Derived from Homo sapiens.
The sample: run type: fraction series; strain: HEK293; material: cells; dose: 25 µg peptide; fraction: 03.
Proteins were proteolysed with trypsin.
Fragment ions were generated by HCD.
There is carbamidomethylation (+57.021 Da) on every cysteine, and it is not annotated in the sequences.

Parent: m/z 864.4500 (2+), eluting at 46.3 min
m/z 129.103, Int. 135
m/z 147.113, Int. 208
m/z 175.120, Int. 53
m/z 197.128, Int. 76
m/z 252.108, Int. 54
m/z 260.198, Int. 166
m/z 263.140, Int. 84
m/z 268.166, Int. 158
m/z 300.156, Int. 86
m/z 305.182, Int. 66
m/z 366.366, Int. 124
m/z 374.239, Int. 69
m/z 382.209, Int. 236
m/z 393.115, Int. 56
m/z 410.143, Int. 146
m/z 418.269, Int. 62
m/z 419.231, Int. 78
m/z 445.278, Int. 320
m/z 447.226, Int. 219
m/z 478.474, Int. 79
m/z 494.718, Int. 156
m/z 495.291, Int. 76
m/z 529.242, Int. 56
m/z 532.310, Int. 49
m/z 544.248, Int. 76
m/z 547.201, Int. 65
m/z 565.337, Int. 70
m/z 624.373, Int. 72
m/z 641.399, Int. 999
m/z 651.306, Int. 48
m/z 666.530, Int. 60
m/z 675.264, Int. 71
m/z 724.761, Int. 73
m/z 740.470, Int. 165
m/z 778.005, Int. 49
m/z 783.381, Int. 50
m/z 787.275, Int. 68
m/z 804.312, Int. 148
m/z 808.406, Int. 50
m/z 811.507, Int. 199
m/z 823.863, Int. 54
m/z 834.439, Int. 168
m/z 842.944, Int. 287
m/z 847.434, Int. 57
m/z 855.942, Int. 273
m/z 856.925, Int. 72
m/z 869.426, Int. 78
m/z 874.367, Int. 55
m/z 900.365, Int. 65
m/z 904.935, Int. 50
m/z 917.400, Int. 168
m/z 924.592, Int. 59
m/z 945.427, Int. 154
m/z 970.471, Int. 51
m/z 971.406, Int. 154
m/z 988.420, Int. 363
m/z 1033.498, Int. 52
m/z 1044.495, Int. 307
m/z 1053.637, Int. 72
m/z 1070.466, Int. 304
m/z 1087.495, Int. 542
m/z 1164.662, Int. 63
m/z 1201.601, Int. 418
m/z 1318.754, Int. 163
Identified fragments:
y1 +K: 147.113
y2 +L: 260.198
y3 +N: 374.239
y4 +A: 445.278
y6 +PV: 641.399
y7 +V: 740.470
y8 +A: 811.507
y9 +I: 924.592
y10 +E: 1053.637
y12 +HQ: 1318.754
b3 +(carb)-NHD: 410.143
b4 +H: 547.201
b5 +Q: 675.264
b6 +E: 804.312
b7 +I: 917.400
b8 +A: 988.420
b8++: 494.718
b9 +V: 1087.495
b9++: 544.248
y1-H2O: 129.103
y6-NH3: 624.373
y11-NH3: 1164.662
b3-NH3: 393.115
b6-NH3: 787.275
b7-NH3: 900.365
b8-NH3: 971.406
b9-NH3: 1070.466
prec-NH3++: 855.942
internal-VP: 197.128
internal-AVP: 268.166
internal-PVAN: 382.209
internal-PVANL: 495.291
Ranking: {"(carb)-NHDHQEIAVPVANLK": "very high, 99%"}
Elemental formula: C74H118N24O24 | Monoisotopic mass: 1726.8751 Da | Precursor error: +6.0 ppm | From protein: Nucleoplasmin-3 (NPM3, O75607) | Protein positions: 88-102 | Organism: Homo sapiens | Observed mass: 1726.885 Da | Order not shown by the fragments: N1-D3, P10-V11